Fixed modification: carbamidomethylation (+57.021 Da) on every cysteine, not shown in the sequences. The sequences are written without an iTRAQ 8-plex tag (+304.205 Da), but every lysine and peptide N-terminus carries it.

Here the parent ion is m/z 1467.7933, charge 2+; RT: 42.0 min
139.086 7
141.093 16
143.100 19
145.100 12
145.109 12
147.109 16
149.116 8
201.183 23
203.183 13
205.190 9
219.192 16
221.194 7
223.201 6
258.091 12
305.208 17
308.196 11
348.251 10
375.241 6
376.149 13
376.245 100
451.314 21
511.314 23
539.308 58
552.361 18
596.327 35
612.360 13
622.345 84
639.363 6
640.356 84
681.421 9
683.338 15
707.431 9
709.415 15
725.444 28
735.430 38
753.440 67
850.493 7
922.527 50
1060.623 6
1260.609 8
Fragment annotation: 451.314: y1 | 552.361: y2 | 922.527: y5 | 376.245: b1 | 539.308: b2 | 640.356: b3 | 753.440: b4 | 850.493: b5 | 1060.623: b7 | 622.345: b3-H2O | 735.430: b4-H2O | 348.251: a1 | 511.314: a2 | 612.360: a3 | 725.444: a4 | 258.091: internal PC | 308.196: internal LPP | 376.149: internal PYD | 683.338: internal PPLPYD | 305.208: cleaved tag
Call: AYTLPPLPYDYTALEPCITK, probable, 90%
PTMs: only the fixed ones
Elemental formula: C123[13C]14H212N28[15N]2O38S
Theoretical neutral mass: 2933.5710 Da
Precursor error: +0.4 ppm
Share of listed intensity explained: 73%
Source protein: Superoxide dismutase (sodB, B0JGF5)
Position in protein: 2-21
Organism: Microcystis aeruginosa
Order taken from the database: P6-L7, P8-E15, P16-I18

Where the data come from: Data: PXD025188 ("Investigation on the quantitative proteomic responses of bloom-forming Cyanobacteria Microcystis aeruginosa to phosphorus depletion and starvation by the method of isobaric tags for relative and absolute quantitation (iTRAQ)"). Sample: Microcystis aeruginosa. Cells ground in liquid nitrogen, TCA/acetone precipitation, SDT lysis, FASP trypsin digestion, 8-plex iTRAQ labelling, pooled, SCX fractionation into 15 fractions, C18 nanoLC-MS/MS (60 min) on Q Exactive, positive mode, top-10 HCD. Experimental condition: strain: FACHB-905; material: cells; medium: BG-11 with varied phosphorus; time: 7 days; mixed conditions: phosphorus 5.4 mg/L (2 replicates), 0.054 mg/L (3 replicates), 0 mg/L (3 replicates); fraction: SCX fraction 10. Digest: trypsin. The peptide ions were fragmented by HCD; the mass spectrometer was Q Exactive HF.